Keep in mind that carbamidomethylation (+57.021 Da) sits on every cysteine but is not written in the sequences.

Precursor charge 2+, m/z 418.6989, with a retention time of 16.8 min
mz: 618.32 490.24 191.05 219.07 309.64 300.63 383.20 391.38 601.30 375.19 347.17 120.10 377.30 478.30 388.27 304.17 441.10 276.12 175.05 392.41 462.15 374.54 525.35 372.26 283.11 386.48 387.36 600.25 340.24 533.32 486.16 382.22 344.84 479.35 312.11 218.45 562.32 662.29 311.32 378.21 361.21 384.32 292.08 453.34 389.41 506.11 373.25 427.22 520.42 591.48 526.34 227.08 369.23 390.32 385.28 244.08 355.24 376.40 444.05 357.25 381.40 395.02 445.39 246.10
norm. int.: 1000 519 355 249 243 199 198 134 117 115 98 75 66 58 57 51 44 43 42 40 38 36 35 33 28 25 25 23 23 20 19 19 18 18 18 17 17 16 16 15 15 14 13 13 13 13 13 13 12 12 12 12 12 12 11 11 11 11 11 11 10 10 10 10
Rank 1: AFQDAER, 99%
Modified residues: none
Elemental formula: C35H53N11O13
Calculated mass: 835.3824 Da
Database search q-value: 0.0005
Measured neutral mass: 835.383 Da
Order not fixed by the main ion series: none
Assigned peaks:
120.10	F immonium
175.05	y1
191.05	a2
219.07	b2
300.63	y5-18(2+)
304.17	y2
309.64	y5(2+)
347.17	b3
375.19	y3
383.20	y6(2+)
462.15	b4
490.24	y4
533.32	b5
600.25	y5-18
601.30	y5-17
618.32	y5

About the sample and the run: Organisms in this study: Mus musculus and Rattus norvegicus. Sample details: material: brain membrane fraction; treatment: affinity purification with anti-NRX1-3; method: Orbitrap Elite, CID top10. The proteins had been digested by trypsin. Precursor fragmentation: CID. Fragment tolerance: 0.5 m/z.